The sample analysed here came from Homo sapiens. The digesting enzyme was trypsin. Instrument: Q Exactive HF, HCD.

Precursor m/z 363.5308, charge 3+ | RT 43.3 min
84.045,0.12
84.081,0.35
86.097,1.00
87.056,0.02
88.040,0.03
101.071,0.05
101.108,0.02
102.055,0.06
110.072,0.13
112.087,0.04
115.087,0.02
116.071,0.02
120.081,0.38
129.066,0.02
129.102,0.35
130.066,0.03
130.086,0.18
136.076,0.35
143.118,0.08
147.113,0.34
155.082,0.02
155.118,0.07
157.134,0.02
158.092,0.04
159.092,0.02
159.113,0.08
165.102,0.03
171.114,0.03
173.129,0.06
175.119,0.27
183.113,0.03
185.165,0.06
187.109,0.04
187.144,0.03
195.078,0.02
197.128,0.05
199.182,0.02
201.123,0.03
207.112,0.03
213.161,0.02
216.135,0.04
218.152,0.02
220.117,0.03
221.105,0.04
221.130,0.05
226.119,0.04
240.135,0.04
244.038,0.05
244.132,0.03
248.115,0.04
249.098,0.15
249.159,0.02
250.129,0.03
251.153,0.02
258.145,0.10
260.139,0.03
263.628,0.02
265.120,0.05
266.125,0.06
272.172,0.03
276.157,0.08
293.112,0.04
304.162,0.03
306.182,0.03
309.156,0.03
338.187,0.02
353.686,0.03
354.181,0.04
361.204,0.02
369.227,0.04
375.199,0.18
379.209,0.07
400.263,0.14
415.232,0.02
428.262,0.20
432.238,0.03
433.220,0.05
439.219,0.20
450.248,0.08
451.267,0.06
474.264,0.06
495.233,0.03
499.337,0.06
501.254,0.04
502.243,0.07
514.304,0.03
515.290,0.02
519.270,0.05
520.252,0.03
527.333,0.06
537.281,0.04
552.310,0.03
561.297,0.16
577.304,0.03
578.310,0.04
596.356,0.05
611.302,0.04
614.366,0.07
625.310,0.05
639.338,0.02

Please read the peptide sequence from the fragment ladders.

Precursor m/z = 363.5308, charge = 3+, neutral mass = 1087.571 Da.

Stepping through the y ions from the C-terminus, beginning from water plus a proton (19.018):
y1 147.113: +128.095 = K
y2 276.157: +129.044 = E
y3 439.219: +163.062 = Y
y4 552.310: +113.091 = L/I
y5 639.338: +87.028 = S
Intact peptide (MH+) less the final y ion: 449.24 = an unread stretch

The b-ion series, read from the N-terminus, with a start of 1.007 (one proton):
b2 266.125: +265.118 = a gap that could be H + Q
b3 379.209: +113.084 = L/I
b4 450.248: +71.039 = A
b5 537.281: +87.033 = S

What the steps support is [265.118 Da]LASLYEK; they leave the rest open. Any L could be I.

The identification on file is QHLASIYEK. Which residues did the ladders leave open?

Gap 265.118 -> QH (265.117)
The whole peptide comes to 1087.566 Da, against 1087.571 measured.

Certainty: near certain
Ions assigned:
86.097,Imm-L/I
84.081,Imm-K-NH3
129.102,y1-H2O
136.076,Imm-Y
147.113,y1
439.219,y3
130.086,y1-NH3
249.098,b2-NH3
110.072,Imm-H
84.045,Imm-E-H2O
258.145,y2-H2O
276.157,y2
450.248,b4
379.209,b3
173.129,int. SI-CO
102.055,Imm-E
266.125,b2
433.220,b4-NH3
265.120,int. YE-CO
519.270,b5-H2O
101.071,a1
248.115,b2-H2O
537.281,b5
293.112,int. YE
201.123,int. SI
260.139,b5-H2O++
520.252,b5-NH3
552.310,y4
220.117,y3++
130.066,y2-NH3++
432.238,b4-H2O
183.113,int. SI-H2O
639.338,y5
101.108,Imm-K
361.204,b3-H2O
251.153,int. HL